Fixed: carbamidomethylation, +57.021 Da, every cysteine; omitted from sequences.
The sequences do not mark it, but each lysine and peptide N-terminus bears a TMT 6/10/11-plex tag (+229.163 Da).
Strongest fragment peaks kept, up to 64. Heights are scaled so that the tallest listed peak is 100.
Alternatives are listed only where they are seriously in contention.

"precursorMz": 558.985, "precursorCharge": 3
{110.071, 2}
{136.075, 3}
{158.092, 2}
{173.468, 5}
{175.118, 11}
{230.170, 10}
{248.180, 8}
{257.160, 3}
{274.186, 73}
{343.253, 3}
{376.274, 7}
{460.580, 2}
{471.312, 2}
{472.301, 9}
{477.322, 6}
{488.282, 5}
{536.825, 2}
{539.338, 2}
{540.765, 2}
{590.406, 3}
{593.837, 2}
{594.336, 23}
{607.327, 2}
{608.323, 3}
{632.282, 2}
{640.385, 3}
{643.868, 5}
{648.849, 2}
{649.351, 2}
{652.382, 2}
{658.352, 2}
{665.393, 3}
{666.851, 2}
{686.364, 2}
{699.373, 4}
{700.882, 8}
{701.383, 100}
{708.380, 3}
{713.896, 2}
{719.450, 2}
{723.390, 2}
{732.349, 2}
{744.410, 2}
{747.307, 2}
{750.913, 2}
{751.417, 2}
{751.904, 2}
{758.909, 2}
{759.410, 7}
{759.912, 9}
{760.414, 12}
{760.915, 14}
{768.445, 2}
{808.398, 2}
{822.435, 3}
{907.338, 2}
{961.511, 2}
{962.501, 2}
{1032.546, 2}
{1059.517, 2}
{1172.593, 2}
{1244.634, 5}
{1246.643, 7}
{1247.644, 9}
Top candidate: LQKDEDVDVR, almost certain, 99%
Calculated monoisotopic mass: 1673.9354 Da; Protein: Phosphatase PP2A regulatory subunit A/Splicing factor 3B subunit 1-like HEAT repeat domain-containing protein (CTHT_0026380, G0S6I9); Order not shown by the fragments: K3-D4
Interpreted peaks: 175.118 y1, 274.186 y2, 488.282 y4, 732.349 y6, 666.851 y9^2+, 343.253 b1, 471.312 b2, 472.301 b4^2+, 536.825 b5^2+, 594.336 b6^2+, 643.868 b7^2+, 701.383 b8^2+, 750.913 b9^2+, 158.092 y1-17, 257.160 y2-17, 230.170 cleaved tag, 751.417 b9^2+ isotope

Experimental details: The sample derives from Thermochaetoides thermophila. Recorded for this sample: strain: CGMCC 3.17990; material: mycelium; medium: CCM medium; time: 3 days growth; temperature: 30, 50 and 55 °C mixed in one TMT set; fraction: 6. Protein cleavage by trypsin. MS instrument: Q Exactive Plus | fragmentation: HCD.